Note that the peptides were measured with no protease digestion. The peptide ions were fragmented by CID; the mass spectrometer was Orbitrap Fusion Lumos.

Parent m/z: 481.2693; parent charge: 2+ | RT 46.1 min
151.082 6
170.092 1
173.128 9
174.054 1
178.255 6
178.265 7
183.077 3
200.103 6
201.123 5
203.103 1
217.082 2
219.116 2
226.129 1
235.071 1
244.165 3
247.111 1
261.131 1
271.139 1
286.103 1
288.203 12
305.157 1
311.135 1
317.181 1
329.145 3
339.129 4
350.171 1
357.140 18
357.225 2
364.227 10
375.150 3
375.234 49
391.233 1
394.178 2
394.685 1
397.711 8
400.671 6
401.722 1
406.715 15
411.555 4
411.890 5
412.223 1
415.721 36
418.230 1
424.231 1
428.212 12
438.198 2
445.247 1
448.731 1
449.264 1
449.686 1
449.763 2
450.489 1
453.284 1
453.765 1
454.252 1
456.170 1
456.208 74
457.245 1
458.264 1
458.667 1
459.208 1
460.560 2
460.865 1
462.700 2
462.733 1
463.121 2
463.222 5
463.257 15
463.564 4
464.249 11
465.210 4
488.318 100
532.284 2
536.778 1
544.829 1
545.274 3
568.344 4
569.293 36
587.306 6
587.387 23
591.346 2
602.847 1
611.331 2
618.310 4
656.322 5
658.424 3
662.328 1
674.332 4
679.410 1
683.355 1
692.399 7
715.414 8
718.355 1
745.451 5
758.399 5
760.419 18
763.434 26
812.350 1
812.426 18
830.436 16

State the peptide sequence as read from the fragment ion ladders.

The precursor at m/z 481.2693, charge 2+, has a neutral mass of 960.524 Da.

Take water plus a proton (19.018) as the start and read the y series from the C-terminus:
y2 288.203: +269.185 = perhaps L/I + R (order unknown)
y3 375.234: +87.031 = S
y4 488.318: +113.084 = L/I
y5 587.387: +99.069 = V
y6 658.424: +71.037 = A
y7 745.451: +87.027 = S
Spacing between the final y ion and MH+: 216.08 = perhaps C + L/I, or D + T, or E + S (order unknown)

The b series goes from the N-terminus, and its starting value is a proton (1.007):
b2 217.082: +216.075 = perhaps C + L/I, or D + T, or E + S (order unknown)
b4 375.150: +158.068 = perhaps A + S, or G + T (order unknown)
b6 587.306: +212.156 = perhaps L/I + V (order unknown)
b7 674.332: +87.026 = S
b8 830.436: +156.104 = R
End of the b ladder to MH+ - H2O: 113.08 = L/I

Sequence with mass gaps: [216.075 Da]SAVLSRL. L stands for leucine or isoleucine, which have the same mass.

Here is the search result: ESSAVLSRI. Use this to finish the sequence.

Gap 216.075 -> ES (216.075)
Total: 960.524 Da calculated, 960.524 Da from the precursor.

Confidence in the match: confident
Annotation:
288.203  y2
375.234  y3
488.318  y4
587.387  y5
658.424  y6
745.451  y7
217.082  b2
375.150  b4
587.306  b6
674.332  b7
830.436  b8
415.721  b8 2+
357.225  y3-H2O
364.227  y7-H2O 2+
286.103  b3-H2O
357.140  b4-H2O
456.208  b5-H2O
569.293  b6-H2O
656.322  b7-H2O
812.426  b8-H2O
406.715  b8-H2O 2+
173.128  internal LS-CO
201.123  internal LS